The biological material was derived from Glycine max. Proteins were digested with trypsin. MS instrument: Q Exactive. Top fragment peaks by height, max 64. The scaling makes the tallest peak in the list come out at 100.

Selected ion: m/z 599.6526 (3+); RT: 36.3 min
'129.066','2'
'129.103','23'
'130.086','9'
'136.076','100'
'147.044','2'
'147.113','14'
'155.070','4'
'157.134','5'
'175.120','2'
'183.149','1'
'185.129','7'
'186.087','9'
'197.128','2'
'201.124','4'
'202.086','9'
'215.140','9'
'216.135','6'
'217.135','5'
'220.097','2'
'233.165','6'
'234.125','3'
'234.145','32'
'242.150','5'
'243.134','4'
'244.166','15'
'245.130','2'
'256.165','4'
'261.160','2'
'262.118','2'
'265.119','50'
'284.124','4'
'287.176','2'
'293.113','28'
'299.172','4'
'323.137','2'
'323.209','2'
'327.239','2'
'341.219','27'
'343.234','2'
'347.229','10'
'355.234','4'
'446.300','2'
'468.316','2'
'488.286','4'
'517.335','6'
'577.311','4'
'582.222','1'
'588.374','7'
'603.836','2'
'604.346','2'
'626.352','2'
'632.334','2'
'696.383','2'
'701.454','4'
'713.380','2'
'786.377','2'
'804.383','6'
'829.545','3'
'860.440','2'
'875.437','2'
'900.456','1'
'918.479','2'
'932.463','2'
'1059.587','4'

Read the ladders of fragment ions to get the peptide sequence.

The uncharged mass of the precursor at m/z 599.6526 (3+) is 1795.936 Da.

The y series is read from the C-terminus and starts from water plus a proton (19.018):
y1 147.113: +128.095 = K
y2 234.145: +87.032 = S
y3 347.229: +113.084 = L/I
y4 446.300: +99.071 = V
y5 517.335: +71.035 = A
y6 588.374: +71.039 = A
y7 701.454: +113.080 = L/I
y8 829.545: +128.091 = K
y10 1059.587: +230.042 = a mass that would fit D + D
Gap between the last y ion and the whole peptide (MH+): 737.36 = residues left unassigned

Partial sequence: <gap 737.36><gap 230.042>KLAAVLSK. Leu and Ile weigh the same, so both are written L.

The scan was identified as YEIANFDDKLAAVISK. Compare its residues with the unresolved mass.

The gap of 737.36 is YEIANF, calculated 737.338.
The gap of 230.042 is DD, calculated 230.054.
Peptide mass: 1795.936 Da (calculated).

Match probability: 99%
Peak identities: {"imm Y": 136.08, "a2": 265.12, "y2": 234.15, "b2": 293.11, "y1-H2O": 129.10, "y1": 147.11, "y3": 347.23, "y4-NH3 2+": 215.14, "y1-NH3": 130.09, "internal-AN": 186.09, "internal-IA": 185.13, "y6": 588.37, "y5": 517.34, "y2-H2O": 216.14, "internal-IA-CO": 157.13, "internal-AAV": 242.15, "internal-EI": 243.13, "y7": 701.45, "internal-IAN": 299.17, "internal-LAAV": 355.23, "internal-LAA": 256.17, "internal-IS": 201.12, "y10": 1059.59, "y8": 829.55, "internal-NF-CO": 234.13, "internal-NF": 262.12, "y4": 446.30, "y13 2+": 696.38, "y11 2+": 603.84}